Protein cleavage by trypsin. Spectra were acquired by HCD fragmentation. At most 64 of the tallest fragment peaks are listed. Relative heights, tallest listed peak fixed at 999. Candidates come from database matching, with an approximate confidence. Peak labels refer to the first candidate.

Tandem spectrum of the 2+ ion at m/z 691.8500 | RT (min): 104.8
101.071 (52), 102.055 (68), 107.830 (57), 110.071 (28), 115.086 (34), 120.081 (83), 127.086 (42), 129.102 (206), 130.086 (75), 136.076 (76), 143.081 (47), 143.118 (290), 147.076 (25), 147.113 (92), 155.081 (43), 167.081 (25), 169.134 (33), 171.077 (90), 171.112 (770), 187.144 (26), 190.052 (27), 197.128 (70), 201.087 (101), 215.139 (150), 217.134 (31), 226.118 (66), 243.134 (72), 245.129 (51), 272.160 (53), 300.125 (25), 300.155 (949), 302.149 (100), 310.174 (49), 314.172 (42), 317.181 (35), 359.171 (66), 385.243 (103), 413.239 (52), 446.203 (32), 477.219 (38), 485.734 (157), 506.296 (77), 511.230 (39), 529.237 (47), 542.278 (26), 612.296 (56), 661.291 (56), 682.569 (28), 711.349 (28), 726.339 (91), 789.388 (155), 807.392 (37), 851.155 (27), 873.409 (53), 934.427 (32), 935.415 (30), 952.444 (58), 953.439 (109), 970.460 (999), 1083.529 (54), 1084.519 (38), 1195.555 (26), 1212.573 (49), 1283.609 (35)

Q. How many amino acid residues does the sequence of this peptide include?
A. It contains 12 residues.

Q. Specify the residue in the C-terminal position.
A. Tyrosine, symbol Y.

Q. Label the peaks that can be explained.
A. y2 +KY at 310.174, y5 +STN at 612.296, y6 +N at 726.339, y7 +F at 873.409, y8 +P at 970.460, y8++ at 485.734, y9++ +I at 542.278, b2 +VA at 171.112, b3 +E at 300.155, b4 +I at 413.239, y8-H2O at 952.444, y8-NH3 at 953.439, y8-NH3++ at 477.219, y10-NH3 at 1195.555, a2 at 143.118, a3 at 272.160, a4 at 385.243, internal-AE at 201.087, internal-EI-CO at 215.139, internal-PF-CO at 217.134, internal-EI at 243.134, internal-PF at 245.129, internal-AEI at 314.172, internal-PFN at 359.171, internal-PFNS at 446.203, internal-PFNSTN at 661.291, imm(E) at 102.055, imm(F) at 120.081, imm(Y) at 136.076

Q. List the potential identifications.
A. VAEIPFNSTNKY (99%)

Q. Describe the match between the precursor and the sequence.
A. From the calculated m/z, 691.8512, an error of -1.7 ppm follows.

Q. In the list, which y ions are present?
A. y2, y5, y6, y7, y8 and y9.

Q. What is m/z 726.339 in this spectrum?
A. Peak m/z 726.339 -> y6: the last 6 residues (NSTNKY), charge 1+.

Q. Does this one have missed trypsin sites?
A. n = 1; after K11.